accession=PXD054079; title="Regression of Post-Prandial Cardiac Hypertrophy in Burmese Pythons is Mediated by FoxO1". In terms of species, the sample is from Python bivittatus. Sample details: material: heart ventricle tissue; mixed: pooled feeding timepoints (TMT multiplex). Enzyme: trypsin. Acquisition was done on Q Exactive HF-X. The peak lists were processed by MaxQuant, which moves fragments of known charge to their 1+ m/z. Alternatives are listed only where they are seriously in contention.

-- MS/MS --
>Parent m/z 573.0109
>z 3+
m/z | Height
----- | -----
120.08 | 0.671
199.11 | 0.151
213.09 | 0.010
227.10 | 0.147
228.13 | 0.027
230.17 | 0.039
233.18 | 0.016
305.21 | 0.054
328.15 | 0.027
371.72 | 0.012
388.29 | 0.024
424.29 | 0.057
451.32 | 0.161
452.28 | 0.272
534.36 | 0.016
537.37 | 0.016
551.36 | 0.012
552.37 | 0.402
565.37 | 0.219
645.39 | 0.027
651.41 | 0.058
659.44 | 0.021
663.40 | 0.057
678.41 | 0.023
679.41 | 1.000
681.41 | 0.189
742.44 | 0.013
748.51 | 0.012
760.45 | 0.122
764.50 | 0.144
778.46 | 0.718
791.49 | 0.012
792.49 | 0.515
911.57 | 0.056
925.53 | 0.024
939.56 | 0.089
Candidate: [+304.2071]-FINLFPETK[+304.2071] (99%)
Modifications: a TMTpro tag on the N-terminus and a TMTpro tag on K9 | Protein match: AP-2 complex subunit alpha (LOC103060788, A0A9F2W790) | Residues: 472-480 | Organism: Python bivittatus | Neutral mass: 1716.011 Da | Order not fixed by the main ion series: none
Fragment assignments:
120.08: immonium F
199.11: internal PE-CO
227.10: internal PE
228.13: internal IN
305.21: cleaved tag
328.15: internal PET
424.29: a1
451.32: y1
452.28: b1
534.36: y2-H2O
537.37: a2
552.37: y2
565.37: b2
651.41: a3
663.40: y3-H2O
679.41: b3
681.41: y3
760.45: y4-H2O
764.50: a4
778.46: y4
792.49: b4
911.57: a5
925.53: y5
939.56: b5